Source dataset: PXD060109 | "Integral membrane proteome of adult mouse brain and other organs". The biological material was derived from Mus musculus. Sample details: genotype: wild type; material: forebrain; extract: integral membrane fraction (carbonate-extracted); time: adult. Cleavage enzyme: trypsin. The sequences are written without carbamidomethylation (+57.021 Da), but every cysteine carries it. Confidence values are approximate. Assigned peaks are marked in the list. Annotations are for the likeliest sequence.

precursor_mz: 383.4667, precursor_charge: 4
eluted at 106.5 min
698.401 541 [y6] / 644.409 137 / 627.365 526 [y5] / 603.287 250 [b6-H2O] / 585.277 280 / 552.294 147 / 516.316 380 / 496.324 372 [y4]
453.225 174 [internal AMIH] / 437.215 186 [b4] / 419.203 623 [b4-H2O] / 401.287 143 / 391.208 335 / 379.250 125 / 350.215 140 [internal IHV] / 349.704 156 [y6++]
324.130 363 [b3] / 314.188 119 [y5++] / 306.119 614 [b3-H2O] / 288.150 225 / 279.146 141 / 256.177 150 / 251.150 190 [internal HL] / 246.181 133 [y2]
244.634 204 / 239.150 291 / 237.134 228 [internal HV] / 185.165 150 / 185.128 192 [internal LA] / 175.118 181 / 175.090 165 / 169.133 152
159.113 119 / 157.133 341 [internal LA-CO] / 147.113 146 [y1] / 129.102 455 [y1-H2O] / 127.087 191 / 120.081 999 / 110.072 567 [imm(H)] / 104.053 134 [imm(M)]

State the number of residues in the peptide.
Its length is 14 residues.

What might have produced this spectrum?
#1 EGHLPSVLAMIHVK: secure